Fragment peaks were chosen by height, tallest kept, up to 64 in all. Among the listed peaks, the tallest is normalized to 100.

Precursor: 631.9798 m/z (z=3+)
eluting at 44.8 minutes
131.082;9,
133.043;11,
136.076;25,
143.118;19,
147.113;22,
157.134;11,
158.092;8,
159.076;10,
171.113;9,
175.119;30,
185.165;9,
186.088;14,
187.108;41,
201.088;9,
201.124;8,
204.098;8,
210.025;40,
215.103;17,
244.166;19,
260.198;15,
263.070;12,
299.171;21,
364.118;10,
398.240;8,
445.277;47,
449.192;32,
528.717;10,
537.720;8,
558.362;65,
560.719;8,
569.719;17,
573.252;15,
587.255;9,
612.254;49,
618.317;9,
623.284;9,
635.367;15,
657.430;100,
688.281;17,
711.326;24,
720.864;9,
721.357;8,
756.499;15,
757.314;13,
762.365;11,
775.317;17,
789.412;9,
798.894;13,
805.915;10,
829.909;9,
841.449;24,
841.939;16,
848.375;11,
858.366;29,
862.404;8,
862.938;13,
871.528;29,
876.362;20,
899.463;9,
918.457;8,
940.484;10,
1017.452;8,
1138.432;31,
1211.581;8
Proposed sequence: EERESGSTM(ox)DVVIGQLK (confidence 0.99)
PTMs: oxidation on M9
Formula: C77H132N22O31S
Monoisotopic mass: 1892.9150 Da
Explained intensity: 41%
Backbone bonds with an ion: 9 of 16
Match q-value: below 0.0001
From protein: glyceraldehyde-3-phosphate dehydrogenase (phosphorylating) (TPI/GAP, D7FP79)
Protein's organism: Ectocarpus siliculosus
Precursor neutral mass: 1892.918 Da
Order not shown by the fragments: E1-S7, G14-Q15
Peak assignments: {"147.11": "y1", "260.20": "y2", "299.17": "int. IGQ", "364.12": "int. TM(ox)D", "398.24": "int. VIGQ", "445.28": "y4", "558.36": "y5", "560.72": "b10-H2O(2+)", "569.72": "b10(2+)", "657.43": "y6", "756.50": "y7", "757.31": "b7-H2O", "775.32": "b7", "848.38": "a8", "858.37": "b8-H2O", "871.53": "y8", "876.36": "b8", "1138.43": "b10"}

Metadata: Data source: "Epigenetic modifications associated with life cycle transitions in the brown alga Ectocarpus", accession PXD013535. The sample was sourced from Ectocarpus siliculosus. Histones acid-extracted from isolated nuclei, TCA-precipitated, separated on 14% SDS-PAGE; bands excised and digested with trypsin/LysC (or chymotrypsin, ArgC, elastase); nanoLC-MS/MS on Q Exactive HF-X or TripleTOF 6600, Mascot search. Sample conditions: strain: Ec32; material: histones from isolated nuclei; extract: acid-extracted histones, SDS-PAGE gel band, protease digest. The protein sample was treated with trypsin for digestion. MS/MS on Q Exactive HF-X, fragmentation by HCD.